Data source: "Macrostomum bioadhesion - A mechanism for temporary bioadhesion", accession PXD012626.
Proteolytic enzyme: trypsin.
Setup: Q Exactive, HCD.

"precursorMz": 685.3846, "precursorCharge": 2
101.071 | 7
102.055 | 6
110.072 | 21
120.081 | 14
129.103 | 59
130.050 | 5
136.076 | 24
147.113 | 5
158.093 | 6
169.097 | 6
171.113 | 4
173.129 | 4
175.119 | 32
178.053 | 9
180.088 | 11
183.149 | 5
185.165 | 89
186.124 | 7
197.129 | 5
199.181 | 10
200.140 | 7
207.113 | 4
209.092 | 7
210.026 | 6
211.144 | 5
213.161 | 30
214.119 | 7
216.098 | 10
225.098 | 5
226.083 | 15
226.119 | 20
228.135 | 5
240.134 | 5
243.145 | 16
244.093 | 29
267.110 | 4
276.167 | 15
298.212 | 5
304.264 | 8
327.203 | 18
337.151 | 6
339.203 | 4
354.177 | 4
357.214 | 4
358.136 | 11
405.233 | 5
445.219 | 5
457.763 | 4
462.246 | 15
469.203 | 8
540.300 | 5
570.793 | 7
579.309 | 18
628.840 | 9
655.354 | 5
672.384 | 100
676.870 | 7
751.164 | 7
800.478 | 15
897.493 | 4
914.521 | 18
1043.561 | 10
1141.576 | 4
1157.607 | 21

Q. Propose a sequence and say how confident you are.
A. LVNENKPIWTR [99%]

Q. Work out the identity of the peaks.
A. 175.119 y1; 276.167 y2; 462.246 y3; 672.384 y5; 800.478 y6; 914.521 y7; 457.763 y7++; 1043.561 y8; 1157.607 y9; 579.309 y9++; 628.840 y10++; 213.161 b2; 327.203 b3; 158.093 y1-NH3; 445.219 y3-NH3; 655.354 y5-NH3; 897.493 y7-NH3; 570.793 y9-NH3++; 185.165 a2; 676.870 precursor-NH3++; 183.149 int(PI-CO); 186.124 int(VN-CO); 211.144 int(PI); 214.119 int(VN); 216.098 int(NE-CO); 226.083 int(NE-H2O); 243.145 int(NK); 244.093 int(NE); 358.136 int(NEN); 102.055 E immonium

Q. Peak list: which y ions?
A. y1, y2, y3, y5, y6, y7, y8, y9 and y10.